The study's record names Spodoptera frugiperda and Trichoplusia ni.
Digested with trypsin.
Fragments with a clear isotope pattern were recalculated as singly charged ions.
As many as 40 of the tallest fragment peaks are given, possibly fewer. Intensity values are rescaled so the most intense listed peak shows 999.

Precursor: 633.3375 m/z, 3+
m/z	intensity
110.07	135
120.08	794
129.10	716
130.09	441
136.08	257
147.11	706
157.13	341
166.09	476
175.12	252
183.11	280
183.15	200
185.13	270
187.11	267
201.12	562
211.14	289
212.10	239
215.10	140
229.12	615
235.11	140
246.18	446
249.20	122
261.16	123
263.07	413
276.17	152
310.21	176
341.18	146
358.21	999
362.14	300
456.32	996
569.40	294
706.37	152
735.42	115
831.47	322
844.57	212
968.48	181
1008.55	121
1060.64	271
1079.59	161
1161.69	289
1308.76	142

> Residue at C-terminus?
Lysine (K)

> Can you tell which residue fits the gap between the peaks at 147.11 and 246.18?
A difference of 99.07 is observed; it matches valine (V), residue mass 99.07.

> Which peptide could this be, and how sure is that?
IDVM[Oxidation]DFTSEFKLPIVK
Certainty: almost certain
Other candidates: none found

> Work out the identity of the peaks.
y4 (456.32), Imm-F (120.08), y1-H2O (129.10), y1 (147.11), b2 (229.12), a2 (201.12), y2 (246.18), y1-NH3 (130.09), int(M[Oxidation]D) (263.07), int(DVM[Oxidation]) (362.14), y5 (569.40), y10 (1161.69), int(LP) (211.14), y9 (1060.64), int(DV-CO) (187.11), y7 (844.57), int(LP-CO) (183.15), int(PIV) (310.21), int(FK) (276.17), y11 (1308.76), int(DV) (215.10)

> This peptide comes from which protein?
type I protein arginine methyltransferase (LOC118273365, A0A9R0DAH3, Spodoptera frugiperda), residues 418 to 433; number of other genes with the same peptide: 1.

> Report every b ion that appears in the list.
b2.

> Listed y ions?
y1, y2, y4, y5, y7, y9, y10 and y11.

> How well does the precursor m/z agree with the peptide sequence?
Theoretical m/z 633.3375; mass error 0.0 ppm.